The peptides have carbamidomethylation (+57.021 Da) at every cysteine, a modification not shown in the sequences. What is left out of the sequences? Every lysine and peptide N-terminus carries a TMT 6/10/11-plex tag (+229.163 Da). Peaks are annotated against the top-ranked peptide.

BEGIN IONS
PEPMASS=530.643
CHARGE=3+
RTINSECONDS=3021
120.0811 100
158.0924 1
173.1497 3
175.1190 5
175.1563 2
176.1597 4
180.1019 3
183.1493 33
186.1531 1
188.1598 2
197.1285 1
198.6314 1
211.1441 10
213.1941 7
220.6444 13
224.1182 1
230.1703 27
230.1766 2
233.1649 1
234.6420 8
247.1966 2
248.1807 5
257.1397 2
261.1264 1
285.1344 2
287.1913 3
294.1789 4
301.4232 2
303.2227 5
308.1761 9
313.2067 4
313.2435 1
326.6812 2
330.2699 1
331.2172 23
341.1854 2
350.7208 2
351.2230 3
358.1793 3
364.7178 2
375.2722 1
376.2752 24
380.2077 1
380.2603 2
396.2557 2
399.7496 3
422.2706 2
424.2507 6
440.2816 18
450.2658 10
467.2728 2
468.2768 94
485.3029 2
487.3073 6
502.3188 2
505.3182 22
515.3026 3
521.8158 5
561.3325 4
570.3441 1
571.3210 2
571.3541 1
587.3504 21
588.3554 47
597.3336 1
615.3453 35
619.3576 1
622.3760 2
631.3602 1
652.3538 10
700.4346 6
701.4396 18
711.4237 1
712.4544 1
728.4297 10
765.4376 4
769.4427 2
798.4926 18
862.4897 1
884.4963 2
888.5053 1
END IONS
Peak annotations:
mz,ion
376.2752,y1+
505.3182,y2+
652.3538,y3+
326.6812,y3++
765.4376,y4+
862.4897,y5+
331.2172,b1+
468.2768,b2+
234.6420,b2++
615.3453,b3+
308.1761,b3++
728.4297,b4+
364.7178,b4++
487.3073,y2-H2O+
588.3554,y3-CH4SO+
701.4396,y4-CH4SO+
798.4926,y5-CH4SO+
450.2658,b2-H2O+
597.3336,b3-H2O+
303.2227,a1+
440.2816,a2+
587.3504,a3+
700.4346,a4+
183.1493,internal LP-CO
211.1441,internal LP
257.1397,internal HF-CO
261.1264,internal LM[+15.9949]
285.1344,internal HF
358.1793,internal PLM[+15.9949]
120.0811,imm F
230.1703,tag ion
Candidate peptides: {"THFLPLM[+15.9949]EK": "high, 99%"}
Theoretical neutral mass: 1588.9053 Da; Explained intensity: 81%; Cleavages seen: 8 of 8; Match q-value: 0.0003; Protein: Ryanodine receptor 2 (Ryr2, E9Q401); Taxon: Mus musculus; Measured neutral mass: 1588.907 Da; Order taken from the database: none

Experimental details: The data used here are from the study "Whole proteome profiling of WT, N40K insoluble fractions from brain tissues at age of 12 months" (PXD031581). The biological material was derived from Mus musculus. Recorded for this sample: run type: fraction series; material: hippocampus; time: 12 months of age; extract: RIPA-insoluble fraction (8 M urea, 2% SDS); tmt mix: wild type and N40K transgenic; fraction: 32. Proteins were proteolysed with trypsin. Instrument used: Q Exactive HF. Fragmentation used: HCD.